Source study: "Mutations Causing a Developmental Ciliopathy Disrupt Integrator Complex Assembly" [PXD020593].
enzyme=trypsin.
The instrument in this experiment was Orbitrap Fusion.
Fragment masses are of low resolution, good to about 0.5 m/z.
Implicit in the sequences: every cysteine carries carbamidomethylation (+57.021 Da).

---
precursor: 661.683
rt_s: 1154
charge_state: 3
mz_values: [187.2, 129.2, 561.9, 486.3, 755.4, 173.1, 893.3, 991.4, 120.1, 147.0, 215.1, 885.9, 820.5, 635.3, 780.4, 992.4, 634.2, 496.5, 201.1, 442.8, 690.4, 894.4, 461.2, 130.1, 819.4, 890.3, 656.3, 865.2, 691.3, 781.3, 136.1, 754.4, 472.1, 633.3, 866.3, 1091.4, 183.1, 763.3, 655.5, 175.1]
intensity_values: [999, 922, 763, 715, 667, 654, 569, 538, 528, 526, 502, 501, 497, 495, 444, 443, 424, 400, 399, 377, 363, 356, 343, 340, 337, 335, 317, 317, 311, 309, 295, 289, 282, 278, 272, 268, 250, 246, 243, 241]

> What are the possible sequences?
- KFQQTFIVTAENDKWK (almost certain)

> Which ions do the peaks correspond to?
ion	m/z
immonium F	120.1
y1	147.0
y3	461.2
y8²⁺ or b8²⁺	496.5
b5	633.3
y5	690.4
b6-NH3	763.3
b6	780.4
y6	819.4
y7	890.3
b7	893.3
b7 M+1	894.4
y8	991.4

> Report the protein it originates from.
NTF2-related export protein (Nxt1, Q9V3H8, Drosophila melanogaster), residues 107 to 122.

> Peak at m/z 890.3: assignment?
At m/z 890.3 the ion is y7, which denotes the last 7 residues (AENDKWK), charge 1+.